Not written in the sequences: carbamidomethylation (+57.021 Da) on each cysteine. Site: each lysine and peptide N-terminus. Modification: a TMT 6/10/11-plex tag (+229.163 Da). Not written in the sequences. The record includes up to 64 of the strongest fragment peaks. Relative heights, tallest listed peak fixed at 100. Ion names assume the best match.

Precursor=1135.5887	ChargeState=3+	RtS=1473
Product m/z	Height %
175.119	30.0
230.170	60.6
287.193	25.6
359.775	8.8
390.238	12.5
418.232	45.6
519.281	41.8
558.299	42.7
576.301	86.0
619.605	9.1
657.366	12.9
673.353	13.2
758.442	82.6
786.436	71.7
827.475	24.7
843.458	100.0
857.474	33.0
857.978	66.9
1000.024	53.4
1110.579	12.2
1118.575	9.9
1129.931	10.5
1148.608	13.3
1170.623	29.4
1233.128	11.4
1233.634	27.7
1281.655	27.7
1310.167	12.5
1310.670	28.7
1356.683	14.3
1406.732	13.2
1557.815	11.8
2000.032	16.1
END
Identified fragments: 175.119 is y1, 230.170 is intact tag, 287.193 is b1, 390.238 is a2, 418.232 is b2, 519.281 is b3, 558.299 is y6, 576.301 is b4, 657.366 is y7, 673.353 is b5, 758.442 is a6, 786.436 is b6, 827.475 is y9, 843.458 is b7, 857.474 is y16^2, 857.978 is y16^2 iso1, 1000.024 is y19^2, 1110.579 is b10, 1170.623 is y13, 1233.128 is y25^2, 1233.634 is y25^2 iso1, 1281.655 is y26^2, 1310.167 is y27^2, 1310.670 is y27^2 iso1, 1356.683 is y15, 1406.732 is b14
Proposed sequence: GMTGPIGPP[Oxidation]GPAGAP[Oxidation]GDKGESGAQGLVGPTGAR, probability 70%
Observed mass: 3403.744 Da

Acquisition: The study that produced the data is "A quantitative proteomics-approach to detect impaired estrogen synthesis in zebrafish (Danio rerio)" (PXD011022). In terms of species, the sample is from Danio rerio. Sample conditions: material: testis; time: 21 days exposure. Digestion was done with trypsin. Analysis was carried out on Q Exactive.